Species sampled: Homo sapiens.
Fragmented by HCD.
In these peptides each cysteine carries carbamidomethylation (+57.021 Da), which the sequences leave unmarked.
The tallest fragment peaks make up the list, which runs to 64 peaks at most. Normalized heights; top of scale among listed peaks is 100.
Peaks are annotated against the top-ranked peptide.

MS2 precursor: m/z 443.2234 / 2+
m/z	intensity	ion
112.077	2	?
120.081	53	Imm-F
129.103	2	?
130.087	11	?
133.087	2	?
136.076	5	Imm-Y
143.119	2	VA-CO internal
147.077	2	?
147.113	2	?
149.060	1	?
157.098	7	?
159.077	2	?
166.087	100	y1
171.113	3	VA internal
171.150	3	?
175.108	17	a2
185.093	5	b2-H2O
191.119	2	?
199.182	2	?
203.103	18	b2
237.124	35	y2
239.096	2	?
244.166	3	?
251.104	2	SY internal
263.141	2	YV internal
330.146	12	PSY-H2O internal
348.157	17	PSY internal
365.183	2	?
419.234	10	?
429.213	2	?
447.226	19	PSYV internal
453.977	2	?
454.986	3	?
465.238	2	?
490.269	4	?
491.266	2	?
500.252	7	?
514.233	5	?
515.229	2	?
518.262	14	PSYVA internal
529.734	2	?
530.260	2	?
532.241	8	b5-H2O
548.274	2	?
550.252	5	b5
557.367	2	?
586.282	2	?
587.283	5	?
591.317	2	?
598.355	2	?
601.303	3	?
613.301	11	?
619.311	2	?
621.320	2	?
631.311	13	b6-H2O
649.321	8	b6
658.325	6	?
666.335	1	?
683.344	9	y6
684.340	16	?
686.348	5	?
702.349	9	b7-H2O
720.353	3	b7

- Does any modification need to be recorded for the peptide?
  Modifications to report: none.

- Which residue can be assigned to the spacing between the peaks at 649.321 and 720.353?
  Observed difference: 71.032. Matching residue: alanine (A). Residue mass: 71.037.

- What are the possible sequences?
  TTPSYVAF, 0.98

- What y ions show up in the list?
  y1, y2 and y6.

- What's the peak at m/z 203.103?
  At m/z 203.103 the ion is b2, which denotes the first 2 residues (TT), charge 1+.

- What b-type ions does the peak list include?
  b2, b5, b6 and b7.